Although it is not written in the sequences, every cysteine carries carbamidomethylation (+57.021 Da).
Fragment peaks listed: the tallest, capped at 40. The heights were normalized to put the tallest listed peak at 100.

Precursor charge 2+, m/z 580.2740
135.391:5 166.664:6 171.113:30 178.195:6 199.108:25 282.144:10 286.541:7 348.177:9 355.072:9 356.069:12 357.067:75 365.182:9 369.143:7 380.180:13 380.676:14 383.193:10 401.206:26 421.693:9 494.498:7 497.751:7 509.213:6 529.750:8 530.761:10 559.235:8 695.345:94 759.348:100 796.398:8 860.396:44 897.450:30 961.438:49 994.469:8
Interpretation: TPTTPNM[+15.9949]PER
Est. probability: 99%
Mods: oxidation on M7; Molecular formula: C47H78N14O18S; Monoisotopic mass: 1158.5339 Da; Error: -0.4 ppm; Matched intensity: 71%; Bond coverage: 5 of 9; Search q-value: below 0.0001; Neutral mass: 1158.533 Da; Residues the ladder does not order: P5-M7, P8-R10
Fragment assignments:
171.113 a2
199.108 b2
282.144 b3-H2O
348.177 y6-CH4SO++
380.180 y6++
383.193 b4-H2O
401.206 b4
421.693 y7-H2O++
497.751 y9-CH4SO++
529.750 y9++
695.345 y6-CH4SO
759.348 b7
796.398 y7-CH4SO
860.396 y7
897.450 y8-CH4SO
961.438 y8

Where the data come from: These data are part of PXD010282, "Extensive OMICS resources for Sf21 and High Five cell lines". Organisms in this study: Spodoptera frugiperda and Trichoplusia ni. Experimental condition: strain: High Five; material: cells; extract: tryptic peptides, high pH reversed-phase prefractionated; method: MaxQuant Andromeda peak list, HCD FTMS. The enzyme used for digestion was trypsin. Fragment peaks have been charge-reduced to 1+ wherever their charge could be determined.